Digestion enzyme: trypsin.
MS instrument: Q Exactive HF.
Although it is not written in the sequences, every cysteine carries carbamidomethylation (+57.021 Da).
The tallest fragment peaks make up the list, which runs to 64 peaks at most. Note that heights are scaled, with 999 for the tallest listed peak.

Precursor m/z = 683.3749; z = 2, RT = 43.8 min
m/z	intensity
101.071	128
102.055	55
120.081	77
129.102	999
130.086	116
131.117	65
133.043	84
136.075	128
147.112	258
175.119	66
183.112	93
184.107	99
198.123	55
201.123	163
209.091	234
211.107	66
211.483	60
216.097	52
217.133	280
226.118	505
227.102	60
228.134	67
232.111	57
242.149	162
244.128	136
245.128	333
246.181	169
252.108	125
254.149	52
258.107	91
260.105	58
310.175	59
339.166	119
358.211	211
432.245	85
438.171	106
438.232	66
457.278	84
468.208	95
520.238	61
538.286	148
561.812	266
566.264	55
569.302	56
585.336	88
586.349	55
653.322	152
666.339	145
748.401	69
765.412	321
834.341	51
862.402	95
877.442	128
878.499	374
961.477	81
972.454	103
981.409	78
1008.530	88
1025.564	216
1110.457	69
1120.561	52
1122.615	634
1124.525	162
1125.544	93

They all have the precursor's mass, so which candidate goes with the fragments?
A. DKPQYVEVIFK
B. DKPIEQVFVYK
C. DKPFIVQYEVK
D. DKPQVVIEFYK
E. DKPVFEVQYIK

DKPFIVQYEVK (C). Series b and y, matched ions: 5 for A, 6 for B, 11 for C, 6 for D and 5 for E.

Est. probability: 99%
Annotated peaks: 147.112 [y1] | 246.181 [y2] | 538.286 [y4] | 666.339 [y5] | 765.412 [y6] | 878.499 [y7] | 1025.564 [y8] | 1122.615 [y9] | 561.812 [y9^2] | 244.128 [b2] | 1120.561 [b9] | 129.102 [y1-18] | 130.086 [y1-17] | 1008.530 [y8-17] | 226.118 [b2-18] | 227.102 [b2-17] | 217.133 [PF-28 internal] | 228.134 [VQ internal] | 245.128 [PF internal] | 358.211 [PFI internal] | 457.278 [PFIV internal] | 520.238 [VQYE internal] | 585.336 [PFIVQ internal] | 748.401 [PFIVQY internal] | 101.071 [imm(Q)] | 102.055 [imm(E)] | 120.081 [imm(F)] | 136.075 [imm(Y)]